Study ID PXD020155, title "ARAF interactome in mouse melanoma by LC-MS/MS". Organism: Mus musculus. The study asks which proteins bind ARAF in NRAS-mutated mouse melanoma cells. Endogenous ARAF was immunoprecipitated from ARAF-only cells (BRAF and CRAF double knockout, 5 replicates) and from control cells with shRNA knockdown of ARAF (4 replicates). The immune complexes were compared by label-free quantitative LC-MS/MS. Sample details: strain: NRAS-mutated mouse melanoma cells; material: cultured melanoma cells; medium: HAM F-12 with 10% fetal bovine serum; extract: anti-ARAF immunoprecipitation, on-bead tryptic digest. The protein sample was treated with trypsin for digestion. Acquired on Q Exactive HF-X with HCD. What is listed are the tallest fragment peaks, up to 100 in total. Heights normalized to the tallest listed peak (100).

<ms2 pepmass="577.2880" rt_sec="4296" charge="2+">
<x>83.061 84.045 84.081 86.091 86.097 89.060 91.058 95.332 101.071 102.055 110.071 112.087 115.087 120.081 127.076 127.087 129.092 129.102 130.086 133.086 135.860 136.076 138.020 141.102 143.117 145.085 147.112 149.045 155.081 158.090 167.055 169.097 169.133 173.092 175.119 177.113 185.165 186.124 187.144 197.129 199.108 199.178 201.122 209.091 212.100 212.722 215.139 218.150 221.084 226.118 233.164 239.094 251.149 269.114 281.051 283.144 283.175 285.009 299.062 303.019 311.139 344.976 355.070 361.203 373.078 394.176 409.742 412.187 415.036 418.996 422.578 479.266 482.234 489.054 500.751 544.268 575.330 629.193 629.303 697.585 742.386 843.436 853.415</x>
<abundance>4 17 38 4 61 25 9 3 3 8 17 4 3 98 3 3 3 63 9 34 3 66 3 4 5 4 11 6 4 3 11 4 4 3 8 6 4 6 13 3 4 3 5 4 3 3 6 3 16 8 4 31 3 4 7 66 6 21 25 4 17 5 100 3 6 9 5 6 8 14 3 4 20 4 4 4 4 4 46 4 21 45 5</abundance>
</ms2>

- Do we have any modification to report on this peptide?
  None to report.

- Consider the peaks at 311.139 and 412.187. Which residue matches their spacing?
  The match is threonine (T): gap 101.048, residue mass 101.048.

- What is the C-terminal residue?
  Tyrosine, written Y.

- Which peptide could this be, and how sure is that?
  FYTLFGRSY (99%)

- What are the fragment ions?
  120.08 (F immonium), 136.08 (Y immonium), 283.14 (a2), 86.10 (L/I immonium), 629.30 (y5), 843.44 (y7), 742.39 (y6), 482.23 (y4), 311.14 (b2), 394.18 (b3-18), 412.19 (b3), 112.09 (R-17 immonium), 269.11 (y2)

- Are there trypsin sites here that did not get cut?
  1, located after R7.

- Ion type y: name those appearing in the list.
  y2, y4, y5, y6 and y7.

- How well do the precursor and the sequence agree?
  Taking 577.2875 as the calculated m/z, the error equals +0.9 ppm.

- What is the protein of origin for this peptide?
  Bifunctional glutamate/proline--tRNA ligase (Eprs1, Q8CGC7), residues 1504 to 1512.